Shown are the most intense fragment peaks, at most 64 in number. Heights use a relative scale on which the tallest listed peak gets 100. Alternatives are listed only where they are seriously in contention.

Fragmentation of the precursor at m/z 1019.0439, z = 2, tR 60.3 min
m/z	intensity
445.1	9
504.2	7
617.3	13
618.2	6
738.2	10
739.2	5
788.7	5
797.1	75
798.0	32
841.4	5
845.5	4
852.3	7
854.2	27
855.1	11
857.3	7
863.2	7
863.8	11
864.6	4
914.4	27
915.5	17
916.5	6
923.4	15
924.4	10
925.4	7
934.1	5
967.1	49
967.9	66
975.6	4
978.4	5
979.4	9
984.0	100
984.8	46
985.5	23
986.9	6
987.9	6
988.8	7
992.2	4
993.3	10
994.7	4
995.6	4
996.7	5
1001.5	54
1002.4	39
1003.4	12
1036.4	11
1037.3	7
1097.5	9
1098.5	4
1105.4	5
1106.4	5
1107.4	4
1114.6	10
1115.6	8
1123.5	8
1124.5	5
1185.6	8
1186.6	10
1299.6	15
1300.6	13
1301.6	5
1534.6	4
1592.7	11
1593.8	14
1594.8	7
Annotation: 504.2 = y(4), 617.3 = y(5) +I, 914.4 = y(8) +PTV, 1001.5 = y(9) +S, 1114.6 = y(10) +I, 1185.6 = y(11) +A, 1299.6 = y(12) +N, 1592.7 = y(15) +PPV, 797.1 = y(15)^2, 854.2 = y(16)^2 +N, 934.1 = y(17)^2 +C[Carbamidomethyl], 445.1 = b(3) +[Carbamidomethyl]-LC[Carbamidomethyl]N, 738.2 = b(6) +PPV, 852.3 = b(7) +N, 923.4 = b(8) +A, 1036.4 = b(9) +I, 1123.5 = b(10) +S, 1097.5 = y(10)-NH3, 1105.4 = b(10)-H2O, 1106.4 = b(10)-NH3, 618.2 = y(5) M+1, 739.2 = b(6) M+1, 915.5 = y(8) M+1, 924.4 = b(8) M+1, 1002.4 = y(9) M+1, 1037.3 = b(9) M+1, 1098.5 = y(10)-NH3 M+1, 1107.4 = b(10)-NH3 M+1, 1115.6 = y(10) M+1, 1124.5 = b(10) M+1, 1300.6 = y(12) M+1, 1593.8 = y(15) M+1
Call: [Carbamidomethyl]-LC[Carbamidomethyl]NPPVNAISPTVITEVR
Probability correct: 0.90
Other possibilities: -
Monoisotopic mass: 2036.0725 Da
Mass error: +0.4 ppm
Share of listed intensity explained: 49%
Bond coverage: 10 of 17
Stretches of unproven order: P4-V6, P11-V13, T15-R18

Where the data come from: The peptides come from proteins digested with trypsin. Fragmentation method: CID. Fragment tolerance: 0.5 m/z.